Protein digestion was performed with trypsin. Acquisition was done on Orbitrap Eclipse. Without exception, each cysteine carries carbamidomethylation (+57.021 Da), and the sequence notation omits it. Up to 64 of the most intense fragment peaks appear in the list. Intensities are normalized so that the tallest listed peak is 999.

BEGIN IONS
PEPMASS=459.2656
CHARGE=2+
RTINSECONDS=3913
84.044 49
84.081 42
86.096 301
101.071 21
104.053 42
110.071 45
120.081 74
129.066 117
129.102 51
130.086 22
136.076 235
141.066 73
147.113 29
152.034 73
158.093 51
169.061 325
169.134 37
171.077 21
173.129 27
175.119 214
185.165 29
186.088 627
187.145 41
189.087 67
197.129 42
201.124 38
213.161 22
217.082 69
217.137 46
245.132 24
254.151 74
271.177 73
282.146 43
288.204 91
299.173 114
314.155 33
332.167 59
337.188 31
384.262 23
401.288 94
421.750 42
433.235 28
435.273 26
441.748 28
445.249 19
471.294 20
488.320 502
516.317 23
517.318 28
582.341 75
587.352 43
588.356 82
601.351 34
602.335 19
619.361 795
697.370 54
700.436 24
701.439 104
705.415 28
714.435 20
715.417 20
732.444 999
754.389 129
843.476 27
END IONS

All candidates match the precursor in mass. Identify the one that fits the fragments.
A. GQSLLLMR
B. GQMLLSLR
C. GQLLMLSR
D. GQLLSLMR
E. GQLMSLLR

Best fit: E
Match counts for b and y ions: 3 for A, 5 for B, 5 for C, 5 for D and 8 for E.

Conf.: high, 99%
What each peak is: 84.044 (Q-NH3 immonium) | 86.096 (L/I immonium) | 101.071 (Q immonium) | 104.053 (M immonium) | 158.093 (a2) | 169.061 (b2-NH3) | 173.129 (internal SL-CO) | 175.119 (y1) | 186.088 (b2) | 201.124 (internal SL) | 217.137 (internal LM-CO) | 245.132 (internal LM) | 271.177 (a3) | 282.146 (b3-NH3) | 288.204 (y2) | 299.173 (b3) | 314.155 (internal LMS-H2O) | 332.167 (internal LMS) | 384.262 (y3-NH3) | 401.288 (y3) | 421.750 (y7-H2O++) | 445.249 (internal LMSL) | 471.294 (y4-NH3) | 488.320 (y4) | 601.351 (y5-H2O) | 602.335 (y5-NH3) | 619.361 (y5) | 714.435 (y6-H2O) | 715.417 (y6-NH3) | 732.444 (y6) | 843.476 (y7-NH3)